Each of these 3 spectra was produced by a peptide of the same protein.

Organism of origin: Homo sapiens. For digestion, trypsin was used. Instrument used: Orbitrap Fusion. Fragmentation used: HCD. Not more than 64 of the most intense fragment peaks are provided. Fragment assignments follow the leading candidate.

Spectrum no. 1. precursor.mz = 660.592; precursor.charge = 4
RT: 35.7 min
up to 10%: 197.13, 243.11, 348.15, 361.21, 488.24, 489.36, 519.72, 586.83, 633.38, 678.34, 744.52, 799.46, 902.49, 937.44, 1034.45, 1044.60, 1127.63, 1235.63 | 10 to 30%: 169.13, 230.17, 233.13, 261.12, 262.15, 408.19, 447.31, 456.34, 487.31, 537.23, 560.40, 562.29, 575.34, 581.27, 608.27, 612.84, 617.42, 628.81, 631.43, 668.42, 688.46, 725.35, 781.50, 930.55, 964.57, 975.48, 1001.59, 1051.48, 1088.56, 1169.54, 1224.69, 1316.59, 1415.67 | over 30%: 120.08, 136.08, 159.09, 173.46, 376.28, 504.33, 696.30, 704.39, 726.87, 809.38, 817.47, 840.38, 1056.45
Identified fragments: 376.28: y1 +K[TMT6plex] | 504.33: y2 +Q | 617.42: y3 +I | 688.46: y4 +A | 964.57: y6 +FE | 1127.63: y7 +Y | 1224.69: y8 +P | 612.84: y8++ | 361.21: b1 +[TMT6plex]-M | 562.29: b3 +SN | 725.35: b4 +Y | 840.38: b5 +D | 1056.45: b7 +TD | 1169.54: b8 +L | 1316.59: b9 +F | 1415.67: b10 +V | 487.31: y2-NH3 | 348.15: internal-FEA | 408.19: internal-PYF | 537.23: internal-PYFE | 608.27: internal-PYFEA | 120.08: immonium F | 136.08: immonium Y | 230.17: cleaved tag
First choice: [TMT6plex]-MSNYDTDLFVPYFEAIQK[TMT6plex]
ID confidence: very high
Apparently also in the isolation window: [TMT6plex]-TAMNVNDLFLAIAK[TMT6plex], charge 3, m/z 660.39; its peaks: 447.31: y2 | 560.40: y3 | 631.43: y4 | 744.52: y5 | 975.48: b7 | 1088.56: b8 | 1235.63: b9

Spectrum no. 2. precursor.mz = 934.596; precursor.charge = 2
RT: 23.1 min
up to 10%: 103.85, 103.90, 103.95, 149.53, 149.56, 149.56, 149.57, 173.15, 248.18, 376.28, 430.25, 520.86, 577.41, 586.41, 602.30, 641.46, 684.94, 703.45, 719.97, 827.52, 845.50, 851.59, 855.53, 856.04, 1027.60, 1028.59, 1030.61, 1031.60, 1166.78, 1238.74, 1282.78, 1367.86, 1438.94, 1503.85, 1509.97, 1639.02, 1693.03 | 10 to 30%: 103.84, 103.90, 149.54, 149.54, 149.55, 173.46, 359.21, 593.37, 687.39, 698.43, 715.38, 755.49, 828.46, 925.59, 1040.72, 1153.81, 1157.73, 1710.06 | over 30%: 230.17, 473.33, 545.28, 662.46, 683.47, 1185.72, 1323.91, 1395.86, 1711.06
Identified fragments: 376.28: y1 +K[TMT6plex] | 473.33: y2 +P | 586.41: y3 +L | 683.47: y4 +P | 1040.72: y5 +K[TMT6plex] | 520.86: y5++ | 1153.81: y6 +L | 577.41: y6++ | 1323.91: y8 +GI | 662.46: y8++ | 1438.94: y9 +D | 719.97: y9++ | 1509.97: y10 +A | 755.49: y10++ | 359.21: b1 +[TMT6plex]-E | 430.25: b2 +A | 545.28: b3 +D | 602.30: b4 +G | 715.38: b5 +I | 828.46: b6 +L | 1185.72: b7 +K[TMT6plex] | 593.37: b7++ | 1282.78: b8 +P | 1395.86: b9 +L | 698.43: b9++ | 687.39: a5 | 1157.73: a7 | 1367.86: a9 | 925.59: prec-H2O++ | 641.46: internal-GILK[TMT6plex] | 230.17: cleaved tag
First choice: [TMT6plex]-EADGILK[TMT6plex]PLPK[TMT6plex]
ID confidence: very high

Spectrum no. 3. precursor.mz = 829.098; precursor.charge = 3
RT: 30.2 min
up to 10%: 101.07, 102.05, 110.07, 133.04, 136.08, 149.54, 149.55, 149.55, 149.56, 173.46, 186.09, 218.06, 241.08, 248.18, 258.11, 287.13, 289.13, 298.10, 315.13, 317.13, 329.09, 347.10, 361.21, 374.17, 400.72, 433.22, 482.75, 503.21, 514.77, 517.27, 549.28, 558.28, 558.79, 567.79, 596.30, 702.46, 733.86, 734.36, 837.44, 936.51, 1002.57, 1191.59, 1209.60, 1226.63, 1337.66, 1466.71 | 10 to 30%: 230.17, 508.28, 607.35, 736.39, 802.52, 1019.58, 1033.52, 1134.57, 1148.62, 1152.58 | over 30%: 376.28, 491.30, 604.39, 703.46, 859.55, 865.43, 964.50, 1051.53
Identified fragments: 376.28: y1 +K[TMT6plex] | 491.30: y2 +D | 604.39: y3 +L | 703.46: y4 +V | 802.52: y5 +V | 859.55: y6 +G | 1019.58: y7 +C[Carbamidomethyl] | 1148.62: y8 +E | 361.21: b1 +[TMT6plex]-M | 508.28: b2 +F | 607.35: b3 +V | 736.39: b4 +E | 865.43: b5 +E | 964.50: b6 +V | 1051.53: b7 +S | 1152.58: b8 +T | 1209.60: b9 +G | 1337.66: b10 +Q | 1466.71: b11 +E | 1033.52: b7-H2O | 1134.57: b8-H2O | 1191.59: b9-H2O | 837.44: a5 | 936.51: a6 | 186.09: internal-GQ | 218.06: internal-C[Carbamidomethyl]G | 258.11: internal-QE | 287.13: internal-TGQ | 315.13: internal-GQE | 317.13: internal-C[Carbamidomethyl]GV | 329.09: internal-EC[Carbamidomethyl]G-H2O | 347.10: internal-EC[Carbamidomethyl]G | 374.17: internal-STGQ | 101.07: immonium Q | 102.05: immonium E | 133.04: immonium C(cam) | 230.17: cleaved tag
First choice: [TMT6plex]-MFVEEVSTGQEC[Carbamidomethyl]GVVLDK[TMT6plex]
ID confidence: very high

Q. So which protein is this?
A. Alanine--tRNA ligase, cytoplasmic (AARS1, P49588).

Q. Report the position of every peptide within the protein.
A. EADGILKPLPK (225-235), MSNYDTDLFVPYFEAIQK (255-272), MFVEEVSTGQECGVVLDK (514-531).

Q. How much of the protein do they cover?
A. That is 47 of 968 residues, so 5%.